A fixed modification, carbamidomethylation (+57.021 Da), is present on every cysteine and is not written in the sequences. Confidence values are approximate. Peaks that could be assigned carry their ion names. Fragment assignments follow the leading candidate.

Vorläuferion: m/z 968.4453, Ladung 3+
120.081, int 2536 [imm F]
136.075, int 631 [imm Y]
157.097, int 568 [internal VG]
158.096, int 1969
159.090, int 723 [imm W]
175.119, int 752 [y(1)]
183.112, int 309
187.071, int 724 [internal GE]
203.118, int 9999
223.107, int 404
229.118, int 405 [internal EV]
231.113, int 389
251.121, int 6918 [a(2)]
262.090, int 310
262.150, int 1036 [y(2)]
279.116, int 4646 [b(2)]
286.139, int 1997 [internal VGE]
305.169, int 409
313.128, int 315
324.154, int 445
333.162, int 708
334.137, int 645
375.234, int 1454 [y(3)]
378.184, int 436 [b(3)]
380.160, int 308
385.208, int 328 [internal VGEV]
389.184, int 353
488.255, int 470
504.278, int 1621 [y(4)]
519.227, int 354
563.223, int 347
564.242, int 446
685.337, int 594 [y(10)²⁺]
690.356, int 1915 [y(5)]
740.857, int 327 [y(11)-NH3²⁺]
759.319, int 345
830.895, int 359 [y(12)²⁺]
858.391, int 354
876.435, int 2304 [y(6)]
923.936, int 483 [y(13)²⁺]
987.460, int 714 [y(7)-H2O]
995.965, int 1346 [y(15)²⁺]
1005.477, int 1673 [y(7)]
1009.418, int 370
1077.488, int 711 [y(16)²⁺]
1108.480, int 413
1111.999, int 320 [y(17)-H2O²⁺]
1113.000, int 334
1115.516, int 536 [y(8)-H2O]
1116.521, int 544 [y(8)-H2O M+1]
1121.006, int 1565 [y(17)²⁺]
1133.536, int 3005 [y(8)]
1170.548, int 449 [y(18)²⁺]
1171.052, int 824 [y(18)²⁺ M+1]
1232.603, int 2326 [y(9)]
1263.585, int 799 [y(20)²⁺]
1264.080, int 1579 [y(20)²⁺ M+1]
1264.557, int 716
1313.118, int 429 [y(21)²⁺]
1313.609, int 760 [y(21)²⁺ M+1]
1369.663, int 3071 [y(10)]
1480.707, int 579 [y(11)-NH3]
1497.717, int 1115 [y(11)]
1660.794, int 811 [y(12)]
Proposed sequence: FMVGEVSYGSWYQHVQEWWELSR (confidence 99%)
Modified residues: none
Monoisotopic mass: 2902.3173 Da
Cleavages seen: 19 of 22
Protein's organism: Homo sapiens
Stretches of unproven order: F1-M2, G4-E5, G9-S10

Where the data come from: The sample was obtained from Homo sapiens. Protease: trypsin. Dissociation method: HCD.